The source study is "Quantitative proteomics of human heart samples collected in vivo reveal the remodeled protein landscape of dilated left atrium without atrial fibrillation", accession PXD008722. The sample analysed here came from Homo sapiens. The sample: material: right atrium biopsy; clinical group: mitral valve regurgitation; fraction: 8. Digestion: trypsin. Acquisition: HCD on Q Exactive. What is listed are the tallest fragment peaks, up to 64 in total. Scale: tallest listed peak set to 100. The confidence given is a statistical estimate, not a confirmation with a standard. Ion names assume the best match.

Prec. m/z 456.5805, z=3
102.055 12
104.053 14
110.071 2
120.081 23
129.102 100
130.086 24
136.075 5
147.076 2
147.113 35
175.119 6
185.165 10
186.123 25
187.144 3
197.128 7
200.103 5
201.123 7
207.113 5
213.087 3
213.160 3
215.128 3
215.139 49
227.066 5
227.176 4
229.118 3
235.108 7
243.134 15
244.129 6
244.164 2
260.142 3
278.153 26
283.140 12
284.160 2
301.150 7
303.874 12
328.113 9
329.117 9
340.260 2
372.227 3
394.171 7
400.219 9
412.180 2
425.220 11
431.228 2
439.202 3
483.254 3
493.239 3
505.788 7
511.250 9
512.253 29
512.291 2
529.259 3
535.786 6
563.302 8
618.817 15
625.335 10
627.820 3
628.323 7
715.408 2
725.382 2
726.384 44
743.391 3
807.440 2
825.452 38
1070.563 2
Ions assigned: [(147.113, "y1"), (278.153, "y2"), (425.220, "y3"), (512.253, "y4"), (625.335, "y5"), (726.384, "y6"), (825.452, "y7"), (505.788, "y9++"), (563.302, "y10++"), (627.820, "y11++"), (243.134, "b2"), (743.391, "b7"), (129.102, "y1-H2O"), (130.086, "y1-NH3"), (260.142, "y2-H2O"), (807.440, "y7-H2O"), (618.817, "y11-H2O++"), (725.382, "b7-H2O"), (215.139, "a2"), (186.123, "internal-GK"), (201.123, "internal-VT"), (207.113, "internal-SF-CO"), (235.108, "internal-SF"), (301.150, "internal-DGK"), (400.219, "internal-DGKV"), (102.055, "E immonium"), (104.053, "M immonium"), (120.081, "F immonium")]
Top hit: LEDGKVTISFMK (prob. 99%)
Chemical formula: C61H102N14O19S
Matched intensity: 76%
Cleavages seen: 10 of 11
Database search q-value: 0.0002
Taxon: Homo sapiens
Neutral mass: 1366.720 Da
Order not fixed by the main ion series: G4-K5